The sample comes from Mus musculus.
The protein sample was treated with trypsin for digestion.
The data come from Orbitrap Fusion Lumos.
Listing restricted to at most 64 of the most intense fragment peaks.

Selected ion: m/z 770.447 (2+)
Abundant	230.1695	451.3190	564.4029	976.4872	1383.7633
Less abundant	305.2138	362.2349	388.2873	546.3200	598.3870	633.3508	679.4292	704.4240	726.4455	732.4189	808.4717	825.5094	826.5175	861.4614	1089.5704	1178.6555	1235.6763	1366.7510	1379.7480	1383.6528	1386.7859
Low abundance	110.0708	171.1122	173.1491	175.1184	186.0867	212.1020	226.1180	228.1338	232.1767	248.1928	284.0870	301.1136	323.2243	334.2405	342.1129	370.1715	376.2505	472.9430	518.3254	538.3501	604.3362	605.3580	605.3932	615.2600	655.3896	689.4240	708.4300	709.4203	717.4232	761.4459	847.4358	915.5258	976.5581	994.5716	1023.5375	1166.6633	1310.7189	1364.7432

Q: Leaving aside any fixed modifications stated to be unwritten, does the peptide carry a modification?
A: Yes, specifically a TMTpro tag on the N-terminus and a TMTpro tag on K9.

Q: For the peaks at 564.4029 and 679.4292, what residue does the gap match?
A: The gap equals 115.0263 and corresponds to aspartate (D), which has a residue mass of 115.0269.

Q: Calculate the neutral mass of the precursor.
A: Result 1538.879 Da; calc: (m/z − 1.00728) × 2.

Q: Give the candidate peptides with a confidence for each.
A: (tmtpro)-GPSSVEDIK(tmtpro) [99%]

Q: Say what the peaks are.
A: 305.2138 is tag ion | 334.2405 is a(1) | 362.2349 is b(1) | 451.3190 is y(1) | 518.3254 is a(3) | 546.3200 is b(3) | 564.4029 is y(2) | 605.3580 is a(4) | 615.2600 is internal PSSVED | 633.3508 is b(4) | 679.4292 is y(3) | 704.4240 is a(5) | 732.4189 is b(5) | 761.4459 is parent-H2O++ | 808.4717 is y(4) | 861.4614 is b(6) | 976.4872 is b(7) | 976.5581 is y(6)-H2O | 994.5716 is y(6) | 1089.5704 is b(8) | 1178.6555 is y(8)

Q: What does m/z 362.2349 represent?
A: That peak, m/z 362.2349, is b(1): the first residue (G), charge 1+.